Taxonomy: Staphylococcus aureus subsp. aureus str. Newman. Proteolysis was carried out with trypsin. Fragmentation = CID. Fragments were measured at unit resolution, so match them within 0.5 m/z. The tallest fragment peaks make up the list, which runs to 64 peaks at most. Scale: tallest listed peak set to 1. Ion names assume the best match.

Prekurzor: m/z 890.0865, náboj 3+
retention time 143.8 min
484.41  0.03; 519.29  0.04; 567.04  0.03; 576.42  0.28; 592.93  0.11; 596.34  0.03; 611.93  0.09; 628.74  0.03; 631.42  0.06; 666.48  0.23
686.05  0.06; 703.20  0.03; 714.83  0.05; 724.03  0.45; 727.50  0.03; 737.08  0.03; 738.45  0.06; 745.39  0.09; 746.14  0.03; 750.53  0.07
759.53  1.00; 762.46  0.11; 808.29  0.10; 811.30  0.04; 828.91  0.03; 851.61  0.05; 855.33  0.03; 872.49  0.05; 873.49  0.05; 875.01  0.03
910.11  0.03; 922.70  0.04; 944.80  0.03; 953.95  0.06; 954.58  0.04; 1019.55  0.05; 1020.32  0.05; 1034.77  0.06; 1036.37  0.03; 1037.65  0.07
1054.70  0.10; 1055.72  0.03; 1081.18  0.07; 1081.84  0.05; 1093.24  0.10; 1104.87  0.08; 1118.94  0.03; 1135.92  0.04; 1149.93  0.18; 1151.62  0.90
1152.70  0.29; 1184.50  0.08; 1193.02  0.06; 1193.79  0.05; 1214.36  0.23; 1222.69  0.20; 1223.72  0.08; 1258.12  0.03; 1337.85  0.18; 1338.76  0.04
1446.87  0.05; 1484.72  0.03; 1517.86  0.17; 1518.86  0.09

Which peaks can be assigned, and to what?
ion	m/z
y4	484.41
y5	631.42
y6	762.46
y8	1054.70
y9	1151.62
y9^2+	576.42
y10	1222.69
y10^2+	611.93
y11	1337.85
y12	1484.72
y17^2+	1034.77
b6	738.45
b7	851.61
b8	922.70
b9	1037.65
b10^2+	592.93
b11^2+	666.48
b12	1446.87
b12^2+	724.03
b13	1517.86
b13^2+	759.53
b14^2+	808.29
b16^2+	953.95
b18^2+	1093.24
b19^2+	1149.93
b20^2+	1214.36
y6-NH3	745.39
y8 isotope	1055.72
y9 isotope	1152.70
y10 isotope	1223.72
y11 isotope	1338.76
b13 isotope	1518.86

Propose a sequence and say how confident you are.
FK[+8.0142]DAMHLADFFDAPYEMFLESK[+8.0142] - firm

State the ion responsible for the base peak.
The ion b13^2+ accounts for m/z 759.53: the first 13 residues (FKDAMHLADFFDA), charge 2+.

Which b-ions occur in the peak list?
b6, b7, b8, b9, b10, b11, b12, b13, b14, b16, b18, b19 and b20.